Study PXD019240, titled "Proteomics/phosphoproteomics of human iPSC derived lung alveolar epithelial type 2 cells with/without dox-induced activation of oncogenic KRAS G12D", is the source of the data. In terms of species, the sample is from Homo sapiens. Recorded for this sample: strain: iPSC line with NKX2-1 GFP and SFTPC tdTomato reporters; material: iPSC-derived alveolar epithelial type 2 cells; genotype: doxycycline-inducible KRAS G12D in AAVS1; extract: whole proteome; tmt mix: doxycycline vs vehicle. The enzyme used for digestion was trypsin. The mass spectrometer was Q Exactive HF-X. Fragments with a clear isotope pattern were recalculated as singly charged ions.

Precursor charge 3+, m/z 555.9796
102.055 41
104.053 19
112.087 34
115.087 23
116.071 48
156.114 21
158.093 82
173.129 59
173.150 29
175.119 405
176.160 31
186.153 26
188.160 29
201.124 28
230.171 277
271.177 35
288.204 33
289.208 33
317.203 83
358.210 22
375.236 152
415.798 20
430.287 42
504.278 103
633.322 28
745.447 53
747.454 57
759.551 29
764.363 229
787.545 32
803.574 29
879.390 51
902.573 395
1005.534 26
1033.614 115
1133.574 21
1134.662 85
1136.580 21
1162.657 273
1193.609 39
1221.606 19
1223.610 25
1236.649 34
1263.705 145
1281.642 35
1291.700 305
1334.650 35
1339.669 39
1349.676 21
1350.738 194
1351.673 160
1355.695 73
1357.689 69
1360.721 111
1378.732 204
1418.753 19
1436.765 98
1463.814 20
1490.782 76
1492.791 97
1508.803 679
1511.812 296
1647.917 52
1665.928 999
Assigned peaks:
- precursor, 1665.93
- y1, 175.12
- b4, 902.57
- b7, 1291.70
- tag ion, 230.17
- b6, 1162.66
- y6, 764.36
- b8, 1378.73
- a8, 1350.74
- y3, 375.24
- a7, 1263.71
- b5, 1033.61
- b8-H2O, 1360.72
- y4, 504.28
- a6, 1134.66
- b1, 317.20
- y1-NH3, 158.09
- int SI-CO, 173.13
- y7, 879.39
- b2, 430.29
- immonium E, 102.06
- y2-NH3, 271.18
- y8, 1236.65
- immonium R-NH3, 112.09
- a1, 289.21
- y2, 288.20
- b3, 787.55
- a3, 759.55
- y5, 633.32
- int SI, 201.12
- y3-NH3, 358.21
- immonium M, 104.05
Putative peptide: (tmt)-SLK(tmt)DMEESIR
P(correct): 0.99
Mods: a TMT 6/10/11-plex tag on the N-terminus and a TMT 6/10/11-plex tag on K3
Monoisotopic mass: 1664.9173 Da
Mass error: -0.2 ppm
Share of listed intensity explained: 67%
Backbone bonds with an ion: 9 of 9
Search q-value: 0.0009
Source protein: Glucosidase 2 subunit beta (PRKCSH, P14314)
Protein positions: 383-392
Species: Homo sapiens